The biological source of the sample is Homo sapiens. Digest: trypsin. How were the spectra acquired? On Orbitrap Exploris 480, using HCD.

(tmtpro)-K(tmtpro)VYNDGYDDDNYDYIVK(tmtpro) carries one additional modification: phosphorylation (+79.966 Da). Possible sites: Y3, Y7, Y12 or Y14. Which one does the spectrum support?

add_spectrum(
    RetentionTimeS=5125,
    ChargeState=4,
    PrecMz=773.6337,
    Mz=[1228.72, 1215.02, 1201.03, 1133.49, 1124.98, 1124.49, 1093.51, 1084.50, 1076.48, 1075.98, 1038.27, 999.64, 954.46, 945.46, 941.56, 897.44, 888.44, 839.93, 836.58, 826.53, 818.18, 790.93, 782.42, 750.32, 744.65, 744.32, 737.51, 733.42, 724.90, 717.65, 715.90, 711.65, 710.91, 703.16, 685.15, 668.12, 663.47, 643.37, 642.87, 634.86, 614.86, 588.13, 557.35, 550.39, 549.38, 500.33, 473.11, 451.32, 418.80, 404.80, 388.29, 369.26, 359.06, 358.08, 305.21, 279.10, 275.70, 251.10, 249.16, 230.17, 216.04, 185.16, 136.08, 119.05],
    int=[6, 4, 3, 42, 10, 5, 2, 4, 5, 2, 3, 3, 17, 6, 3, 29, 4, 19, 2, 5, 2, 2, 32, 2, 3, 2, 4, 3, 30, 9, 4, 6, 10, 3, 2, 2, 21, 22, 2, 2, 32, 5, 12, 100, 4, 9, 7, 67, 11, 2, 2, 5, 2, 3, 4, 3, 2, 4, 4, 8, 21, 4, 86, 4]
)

The modification resides on Y12; written in full, (tmtpro)-K(tmtpro)VYNDGYDDDNY(ph)DYIVK(tmtpro). On the basis of y4 at 826.53, y5 at 941.56 and b13++ at 1133.49, the site that fits is Y12, not Y14. When tested against b7++ at 724.90, b8++ at 782.42 and b10++ at 897.44, the placement at Y12 holds and the placement at Y7 does not. Checked against b5++ at 614.86, b7++ at 724.90 and b8++ at 782.42: Y12 fits, no fit for Y3.

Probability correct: 99%
Ions assigned: 451.32 y1, 550.39 y2, 275.70 y2++, 663.47 y3, 826.53 y4, 941.56 y5, 737.51 b1, 369.26 b1++, 836.58 b2, 418.80 b2++, 999.64 b3, 500.33 b3++, 557.35 b4++, 1228.72 b5, 614.86 b5++, 643.37 b6++, 724.90 b7++, 782.42 b8++, 839.93 b9++, 897.44 b10++, 954.46 b11++, 1075.98 b12++, 1133.49 b13++, 1215.02 b14++, 634.86 b6-NH3++, 715.90 b7-H2O++, 888.44 b10-H2O++, 945.46 b11-H2O++, 1124.49 b13-H2O++, 1124.98 b13-NH3++, 251.10 internal-YD-CO, 279.10 internal-YD, 358.08 internal-NY(ph), 359.06 internal-Y(ph)D, 473.11 internal-DNY(ph), 588.13 internal-DDNY(ph), 136.08 Imm-Y, 216.04 Imm-Y(ph), 305.21 tag ion, 1076.48 b12++ isotope